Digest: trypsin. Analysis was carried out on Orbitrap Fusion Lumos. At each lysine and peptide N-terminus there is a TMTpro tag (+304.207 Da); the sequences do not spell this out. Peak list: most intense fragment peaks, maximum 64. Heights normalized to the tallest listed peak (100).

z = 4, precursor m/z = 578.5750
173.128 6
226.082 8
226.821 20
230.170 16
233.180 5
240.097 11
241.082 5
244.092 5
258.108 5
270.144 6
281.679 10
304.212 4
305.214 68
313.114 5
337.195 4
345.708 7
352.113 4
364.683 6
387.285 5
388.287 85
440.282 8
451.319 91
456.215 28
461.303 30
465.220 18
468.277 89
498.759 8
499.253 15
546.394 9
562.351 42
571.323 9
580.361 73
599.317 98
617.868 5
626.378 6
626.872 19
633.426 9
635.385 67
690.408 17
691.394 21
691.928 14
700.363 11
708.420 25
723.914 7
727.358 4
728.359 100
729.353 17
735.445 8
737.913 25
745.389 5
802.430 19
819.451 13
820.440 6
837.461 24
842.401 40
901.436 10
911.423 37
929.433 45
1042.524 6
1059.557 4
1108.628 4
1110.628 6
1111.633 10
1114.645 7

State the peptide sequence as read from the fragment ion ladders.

The precursor ion (m/z 578.5750, charge 4+) has a neutral mass of 2310.271 Da.

y series, read from the C-terminus, beginning at water plus a proton (19.018):
y1 451.319: +432.301 = K(+304.21)
y2 580.361: +129.042 = E
y3 708.420: +128.059 = Q
y4 837.461: +129.041 = E
Final y -> MH+: 1473.82 = an unassigned stretch

b ladder (N-terminus first), start = proton (1.007):
b1 468.277: +467.270 = Y with the terminal +304.21
b2 599.317: +131.040 = M
b3 728.359: +129.042 = E
b4 842.401: +114.042 = N
b5 929.433: +87.032 = S
b6 1042.524: +113.091 = L/I

Across the two ladders, b 1042.524 to the complement of y 837.461: 432.30 = K(+304.21)

Answer: the peptide is YMENSLKEQEK, with calculated mass 2310.271 Da. Note that the steps do not separate L from I.

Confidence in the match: 99%
Matched peaks: 226.082 (int(EN-H2O)), 240.097 (int(EQ-H2O)), 244.092 (int(EN)), 258.108 (int(EQ)), 281.679 (y2-H2O++), 305.214 (tag ion), 345.708 (y3-H2O++), 440.282 (a1), 451.319 (y1), 468.277 (b1), 546.394 (int(LK)), 562.351 (y2-H2O), 571.323 (a2), 580.361 (y2), 599.317 (b2), 626.378 (y5-H2O++), 626.872 (y5-NH3++), 633.426 (int(SLK)), 635.385 (y5++), 690.408 (y3-H2O), 691.394 (y3-NH3), 691.928 (y6++), 700.363 (a3), 708.420 (y3), 728.359 (b3), 735.445 (y7++), 737.913 (b7++), 802.430 (b8++), 819.451 (y4-H2O), 820.440 (y4-NH3), 837.461 (y4), 842.401 (b4), 901.436 (a5), 911.423 (b5-H2O), 929.433 (b5), 1042.524 (b6)